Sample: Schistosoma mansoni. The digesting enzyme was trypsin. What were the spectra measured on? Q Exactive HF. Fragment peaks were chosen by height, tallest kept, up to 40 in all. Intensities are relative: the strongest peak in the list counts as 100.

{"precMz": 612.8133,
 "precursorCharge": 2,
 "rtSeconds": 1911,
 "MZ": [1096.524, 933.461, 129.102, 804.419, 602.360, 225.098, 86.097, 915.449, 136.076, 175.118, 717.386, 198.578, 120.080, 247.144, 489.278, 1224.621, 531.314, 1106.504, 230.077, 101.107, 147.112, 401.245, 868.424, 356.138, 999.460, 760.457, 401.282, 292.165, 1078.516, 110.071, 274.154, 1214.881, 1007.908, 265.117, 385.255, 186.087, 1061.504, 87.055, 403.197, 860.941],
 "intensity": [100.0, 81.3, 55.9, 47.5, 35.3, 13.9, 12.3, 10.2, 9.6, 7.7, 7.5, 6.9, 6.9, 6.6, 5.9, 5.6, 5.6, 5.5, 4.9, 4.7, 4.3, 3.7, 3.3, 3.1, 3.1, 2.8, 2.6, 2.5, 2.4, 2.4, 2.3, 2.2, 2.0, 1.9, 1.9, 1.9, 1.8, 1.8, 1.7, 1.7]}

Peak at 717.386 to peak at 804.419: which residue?
The interval measures 87.033 and matches serine (S), residue mass 87.032.

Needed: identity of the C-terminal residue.
Arginine (R).

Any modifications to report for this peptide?
No reportable modification.

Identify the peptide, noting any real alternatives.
{"KYESDLSNLR": "99%"}

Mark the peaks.
imm L/I 86.097; imm N 87.055; a1+ 101.107; imm Y 136.076; y1+ 175.118; b2-H2O+ 274.154; b2+ 292.165; b3-H2O+ 403.197; y4+ 489.278; y5+ 602.360; y6+ 717.386; y7+ 804.419; y8-H2O+ 915.449; y8+ 933.461; y9-H2O+ 1078.516; y9+ 1096.524; parent+ 1224.621

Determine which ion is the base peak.
That's y9+ at m/z 1096.524, in other words the last 9 residues (YESDLSNLR), charge 1+.

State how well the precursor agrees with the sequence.
The m/z should be 612.8146 in theory, so the error is -2.1 ppm.